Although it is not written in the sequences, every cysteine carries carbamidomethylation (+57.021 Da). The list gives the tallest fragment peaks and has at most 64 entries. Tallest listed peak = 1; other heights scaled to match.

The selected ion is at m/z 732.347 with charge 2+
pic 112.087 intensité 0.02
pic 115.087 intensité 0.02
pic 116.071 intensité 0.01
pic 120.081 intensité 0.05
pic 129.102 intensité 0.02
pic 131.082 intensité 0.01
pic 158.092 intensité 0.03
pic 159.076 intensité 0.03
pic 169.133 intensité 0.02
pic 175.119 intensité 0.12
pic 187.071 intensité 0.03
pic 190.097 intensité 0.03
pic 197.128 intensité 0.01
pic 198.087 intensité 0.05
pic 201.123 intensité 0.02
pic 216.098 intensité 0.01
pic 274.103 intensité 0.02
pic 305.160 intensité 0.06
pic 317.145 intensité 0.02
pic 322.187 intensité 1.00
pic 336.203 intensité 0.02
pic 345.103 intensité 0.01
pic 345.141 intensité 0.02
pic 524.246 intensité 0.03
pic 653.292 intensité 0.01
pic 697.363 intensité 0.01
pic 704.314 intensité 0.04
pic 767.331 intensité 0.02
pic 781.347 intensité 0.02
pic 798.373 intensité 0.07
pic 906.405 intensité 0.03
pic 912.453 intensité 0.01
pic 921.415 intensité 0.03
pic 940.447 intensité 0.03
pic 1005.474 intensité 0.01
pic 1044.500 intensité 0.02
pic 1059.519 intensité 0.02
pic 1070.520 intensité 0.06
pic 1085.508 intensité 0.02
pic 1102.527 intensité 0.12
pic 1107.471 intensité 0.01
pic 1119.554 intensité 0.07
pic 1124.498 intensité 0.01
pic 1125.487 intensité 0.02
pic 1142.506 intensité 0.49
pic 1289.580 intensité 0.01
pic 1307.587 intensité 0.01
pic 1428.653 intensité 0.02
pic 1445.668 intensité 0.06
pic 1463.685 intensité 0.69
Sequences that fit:
  ASGEPVRNESDFR (99%)
Modified residues: none; Molecular formula: C60H94N20O23; Precursor neutral mass: 1462.679 Da
Assigned peaks:
- 112.087: imm. R-NH3
- 120.081: imm. F
- 131.082: a2
- 158.092: y1-NH3
- 159.076: b2
- 169.133: PV-CO internal
- 175.119: y1
- 187.071: GE internal
- 197.128: PV internal
- 198.087: b3-H2O
- 216.098: b3
- 274.103: SGE internal
- 305.160: y2-NH3
- 317.145: a4
- 322.187: y2
- 345.141: b4
- 524.246: y4
- 653.292: y5
- 697.363: b7
- 767.331: y6
- 906.405: y7-NH3
- 912.453: a9
- 940.447: b9
- 1005.474: y8-NH3
- 1102.527: y9-NH3
- 1119.554: y9
- 1124.498: b11-H2O
- 1125.487: b11-NH3
- 1142.506: b11
- 1289.580: b12
- 1463.685: p

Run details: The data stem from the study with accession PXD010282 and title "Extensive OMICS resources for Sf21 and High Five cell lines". Species listed for the study: Spodoptera frugiperda and Trichoplusia ni. The sample: strain: Sf21; material: cells; extract: tryptic peptides, high pH reversed-phase prefractionated; method: MaxQuant Andromeda peak list, HCD FTMS. Digest: trypsin. The software merged each recognised isotope cluster into one peak at charge 1.